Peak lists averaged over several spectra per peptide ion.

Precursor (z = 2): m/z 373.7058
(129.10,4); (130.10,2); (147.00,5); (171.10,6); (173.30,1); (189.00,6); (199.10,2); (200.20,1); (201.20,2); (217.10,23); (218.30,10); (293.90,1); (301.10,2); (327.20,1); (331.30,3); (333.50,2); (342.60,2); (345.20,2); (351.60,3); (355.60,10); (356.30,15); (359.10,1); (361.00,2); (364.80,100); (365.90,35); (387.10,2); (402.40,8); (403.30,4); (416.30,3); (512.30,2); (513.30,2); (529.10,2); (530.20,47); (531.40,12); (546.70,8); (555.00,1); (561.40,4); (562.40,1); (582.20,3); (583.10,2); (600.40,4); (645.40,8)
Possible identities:
* TDQALAK | 0.99
Modifications: none; Elemental formula: C31H55N9O12; Source protein: Uncharacterized lipoprotein YajG (yajG, P0ADA5); Order taken from the database: L5-A6
Fragment assignments: 364.80 is p-18^2, 530.20 is y5, 217.10 is b2, 645.40 is y6, 402.40 is y4, 189.00 is a2, 147.00 is y1, 600.40 is b6, 129.10 is y1-18, 331.30 is y3, 582.20 is b6-18, 416.30 is b4

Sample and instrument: The sample analysed here came from Escherichia coli. Frag. method: CID. MS2 resolution: low (0.5 m/z tolerance).